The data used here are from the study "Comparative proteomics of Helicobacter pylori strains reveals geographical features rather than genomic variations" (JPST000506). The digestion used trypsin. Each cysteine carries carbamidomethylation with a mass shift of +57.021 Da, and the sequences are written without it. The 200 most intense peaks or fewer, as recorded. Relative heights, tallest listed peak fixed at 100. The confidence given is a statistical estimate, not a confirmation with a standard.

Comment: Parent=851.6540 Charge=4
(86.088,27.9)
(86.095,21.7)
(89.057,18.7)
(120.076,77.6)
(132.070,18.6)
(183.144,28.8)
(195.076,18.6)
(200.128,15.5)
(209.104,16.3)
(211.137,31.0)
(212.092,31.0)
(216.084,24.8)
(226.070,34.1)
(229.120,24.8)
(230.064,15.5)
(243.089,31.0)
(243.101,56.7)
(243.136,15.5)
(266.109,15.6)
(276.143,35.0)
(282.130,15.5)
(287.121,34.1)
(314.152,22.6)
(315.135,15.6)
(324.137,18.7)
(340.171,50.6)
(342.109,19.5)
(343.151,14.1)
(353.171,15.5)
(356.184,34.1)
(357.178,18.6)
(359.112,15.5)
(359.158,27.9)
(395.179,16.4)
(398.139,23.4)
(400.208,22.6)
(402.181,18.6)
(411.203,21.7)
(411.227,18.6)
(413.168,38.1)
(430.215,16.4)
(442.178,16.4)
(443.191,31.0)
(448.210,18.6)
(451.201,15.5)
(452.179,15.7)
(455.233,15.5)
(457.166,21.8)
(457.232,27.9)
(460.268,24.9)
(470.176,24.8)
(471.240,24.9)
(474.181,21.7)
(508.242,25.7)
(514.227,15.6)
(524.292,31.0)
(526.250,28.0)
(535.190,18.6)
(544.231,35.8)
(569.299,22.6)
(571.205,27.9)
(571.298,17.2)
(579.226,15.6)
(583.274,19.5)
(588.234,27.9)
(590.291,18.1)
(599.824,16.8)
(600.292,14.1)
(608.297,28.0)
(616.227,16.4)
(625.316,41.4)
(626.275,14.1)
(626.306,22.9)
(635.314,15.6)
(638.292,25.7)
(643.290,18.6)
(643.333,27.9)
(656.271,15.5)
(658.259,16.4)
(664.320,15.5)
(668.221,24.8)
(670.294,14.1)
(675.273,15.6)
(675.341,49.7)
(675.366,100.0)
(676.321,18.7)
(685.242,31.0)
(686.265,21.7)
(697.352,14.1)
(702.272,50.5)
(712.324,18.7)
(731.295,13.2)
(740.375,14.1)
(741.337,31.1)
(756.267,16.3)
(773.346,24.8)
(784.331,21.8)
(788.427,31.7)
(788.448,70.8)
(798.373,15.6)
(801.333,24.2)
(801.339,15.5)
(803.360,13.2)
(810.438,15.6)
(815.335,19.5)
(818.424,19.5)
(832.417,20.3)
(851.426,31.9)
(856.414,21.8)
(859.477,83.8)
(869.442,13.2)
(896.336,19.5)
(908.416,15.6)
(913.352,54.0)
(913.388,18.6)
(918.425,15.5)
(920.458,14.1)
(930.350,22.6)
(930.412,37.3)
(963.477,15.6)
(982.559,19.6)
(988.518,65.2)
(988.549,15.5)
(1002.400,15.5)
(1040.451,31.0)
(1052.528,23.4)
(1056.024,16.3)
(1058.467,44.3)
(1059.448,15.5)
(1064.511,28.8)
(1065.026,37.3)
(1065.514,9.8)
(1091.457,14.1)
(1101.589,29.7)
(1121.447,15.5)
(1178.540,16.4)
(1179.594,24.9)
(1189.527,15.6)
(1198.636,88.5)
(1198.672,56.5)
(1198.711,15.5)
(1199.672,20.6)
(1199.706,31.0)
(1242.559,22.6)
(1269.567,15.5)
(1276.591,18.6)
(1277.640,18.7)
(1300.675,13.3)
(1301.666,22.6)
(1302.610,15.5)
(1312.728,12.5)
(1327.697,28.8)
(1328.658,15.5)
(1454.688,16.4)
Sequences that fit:
#1 NQLTSVGDEGGFAPNFNNNVEPLEAISQAIEK isolated at M+1 (90%)
Modified residues: none
Chemical formula: C147H228N40O53
Theoretical neutral mass: 3401.6375 Da
Neutral mass: 3402.587 Da (M+1 peak)
Order not shown by the fragments: N1-L3, S5-V6, G7-G11, F12-A13, P14-V20, S27-Q28, A29-K32
Peaks accounted for: immonium L/I at 86.10, b3 at 356.18, b4 at 457.23, y4 at 460.27, b5-H2O at 526.25, y5-NH3 at 571.30, y11++ at 599.82, b6-H2O at 625.32, b6-NH3 at 626.31, b6 at 643.33, y6 at 675.37, y7 at 788.45, y8 at 859.48, y9 at 988.52, b11-H2O at 1040.45, b11 at 1058.47, y10 at 1101.59, y11 at 1198.67, y11 isotope at 1199.67, b13 at 1276.59, y12 at 1327.70